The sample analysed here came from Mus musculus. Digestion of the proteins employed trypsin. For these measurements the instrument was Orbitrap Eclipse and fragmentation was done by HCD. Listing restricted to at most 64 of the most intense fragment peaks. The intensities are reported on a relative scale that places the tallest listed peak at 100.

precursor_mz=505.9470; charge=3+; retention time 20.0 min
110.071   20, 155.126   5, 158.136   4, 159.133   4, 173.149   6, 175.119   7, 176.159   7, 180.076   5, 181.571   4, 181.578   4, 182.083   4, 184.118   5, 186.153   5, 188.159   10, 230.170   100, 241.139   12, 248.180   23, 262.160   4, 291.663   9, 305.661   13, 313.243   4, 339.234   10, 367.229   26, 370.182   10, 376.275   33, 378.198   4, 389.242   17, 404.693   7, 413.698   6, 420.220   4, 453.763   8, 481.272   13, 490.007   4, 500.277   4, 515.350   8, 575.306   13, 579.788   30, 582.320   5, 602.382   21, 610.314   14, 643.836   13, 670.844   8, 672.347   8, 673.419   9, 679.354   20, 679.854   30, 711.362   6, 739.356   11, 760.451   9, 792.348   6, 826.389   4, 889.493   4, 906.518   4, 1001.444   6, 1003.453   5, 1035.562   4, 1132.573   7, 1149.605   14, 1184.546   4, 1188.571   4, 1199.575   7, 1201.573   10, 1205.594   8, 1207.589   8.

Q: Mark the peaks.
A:
m/z 110.071: imm H
m/z 184.118: b1++
m/z 230.170: cleaved tag
m/z 241.139: b2++
m/z 305.661: b3++
m/z 339.234: a1
m/z 367.229: b1
m/z 370.182: b4++
m/z 376.275: y1
m/z 389.242: y5++
m/z 404.693: b5-H2O++
m/z 413.698: b5++
m/z 453.763: y6++
m/z 481.272: b2
m/z 500.277: precursor-NH3+++
m/z 515.350: y2-NH3
m/z 575.306: y8++
m/z 582.320: a3
m/z 602.382: y3-NH3
m/z 610.314: b3
m/z 673.419: y4-NH3
m/z 711.362: a4
m/z 739.356: b4
m/z 760.451: y5-NH3
m/z 826.389: b5
m/z 889.493: y6-NH3
m/z 906.518: y6
m/z 1035.562: y7
m/z 1132.573: y8-NH3
m/z 1149.605: y8

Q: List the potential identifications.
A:
  (+229.16)-HNEESASRK(+229.16) (prob. 0.99)

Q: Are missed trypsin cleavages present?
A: Cleavage was missed after R8, for a total of 1.

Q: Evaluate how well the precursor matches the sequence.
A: The deviation from the calculated m/z of 505.9475 is -1.0 ppm.

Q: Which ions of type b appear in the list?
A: b1, b2, b3, b4 and b5.